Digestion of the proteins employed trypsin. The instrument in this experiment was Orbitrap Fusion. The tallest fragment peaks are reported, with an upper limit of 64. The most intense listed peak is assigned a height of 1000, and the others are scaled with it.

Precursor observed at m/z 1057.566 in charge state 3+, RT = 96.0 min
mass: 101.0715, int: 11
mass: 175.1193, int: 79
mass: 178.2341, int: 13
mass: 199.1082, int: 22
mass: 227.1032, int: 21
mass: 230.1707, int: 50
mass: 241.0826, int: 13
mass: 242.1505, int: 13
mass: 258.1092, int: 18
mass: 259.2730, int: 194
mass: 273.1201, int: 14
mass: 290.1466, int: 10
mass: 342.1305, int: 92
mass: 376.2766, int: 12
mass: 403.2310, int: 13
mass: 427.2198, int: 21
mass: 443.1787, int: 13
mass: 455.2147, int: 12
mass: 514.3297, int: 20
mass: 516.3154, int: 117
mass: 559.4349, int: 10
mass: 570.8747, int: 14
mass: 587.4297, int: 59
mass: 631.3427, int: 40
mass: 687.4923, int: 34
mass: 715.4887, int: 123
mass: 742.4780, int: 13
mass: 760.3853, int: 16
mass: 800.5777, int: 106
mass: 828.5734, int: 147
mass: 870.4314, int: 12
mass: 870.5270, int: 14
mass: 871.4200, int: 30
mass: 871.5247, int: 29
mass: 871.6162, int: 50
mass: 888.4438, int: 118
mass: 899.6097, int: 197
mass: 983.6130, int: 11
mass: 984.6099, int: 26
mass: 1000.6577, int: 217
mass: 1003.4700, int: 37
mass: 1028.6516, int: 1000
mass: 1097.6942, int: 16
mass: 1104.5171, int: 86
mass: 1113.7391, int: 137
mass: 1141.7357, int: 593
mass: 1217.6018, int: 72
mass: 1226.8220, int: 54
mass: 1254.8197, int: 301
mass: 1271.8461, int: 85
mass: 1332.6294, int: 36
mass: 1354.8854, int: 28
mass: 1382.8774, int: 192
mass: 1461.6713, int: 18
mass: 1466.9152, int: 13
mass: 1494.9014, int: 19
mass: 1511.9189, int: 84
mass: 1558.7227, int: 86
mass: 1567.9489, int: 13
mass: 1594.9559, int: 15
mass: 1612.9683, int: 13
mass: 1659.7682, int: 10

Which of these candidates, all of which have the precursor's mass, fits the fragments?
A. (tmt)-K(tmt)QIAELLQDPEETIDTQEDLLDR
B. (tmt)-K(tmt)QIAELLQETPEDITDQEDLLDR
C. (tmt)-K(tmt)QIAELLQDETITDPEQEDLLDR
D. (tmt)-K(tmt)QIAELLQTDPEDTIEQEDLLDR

Choose B, (tmt)-K(tmt)QIAELLQETPEDITDQEDLLDR.

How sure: 99%
What each peak is:
| m/z | ion |
|---|---|
| 175.1193 | y1 |
| 290.1466 | y2 |
| 403.2310 | y3 |
| 516.3154 | y4 |
| 631.3427 | y5 |
| 760.3853 | y6 |
| 888.4438 | y7 |
| 1003.4700 | y8 |
| 1104.5171 | y9 |
| 1217.6018 | y10 |
| 1332.6294 | y11 |
| 1461.6713 | y12 |
| 1558.7227 | y13 |
| 1659.7682 | y14 |
| 587.4297 | b1 |
| 715.4887 | b2 |
| 828.5734 | b3 |
| 899.6097 | b4 |
| 1028.6516 | b5 |
| 1141.7357 | b6 |
| 1254.8197 | b7 |
| 1382.8774 | b8 |
| 1511.9189 | b9 |
| 1612.9683 | b10 |
| 273.1201 | y2-NH3 |
| 870.4314 | y7-H2O |
| 871.4200 | y7-NH3 |
| 1494.9014 | b9-NH3 |
| 1594.9559 | b10-H2O |
| 559.4349 | a1 |
| 687.4923 | a2 |
| 800.5777 | a3 |
| 871.6162 | a4 |
| 1000.6577 | a5 |
| 1113.7391 | a6 |
| 1226.8220 | a7 |
| 1354.8854 | a8 |
| 199.1082 | int(TP) |
| 227.1032 | int(PE) |
| 242.1505 | int(QI) |
| 258.1092 | int(QE) |
| 342.1305 | int(PED) |
| 443.1787 | int(TPED) |
| 455.2147 | int(PEDI) |
| 101.0715 | immonium Q |
| 230.1707 | whole tag |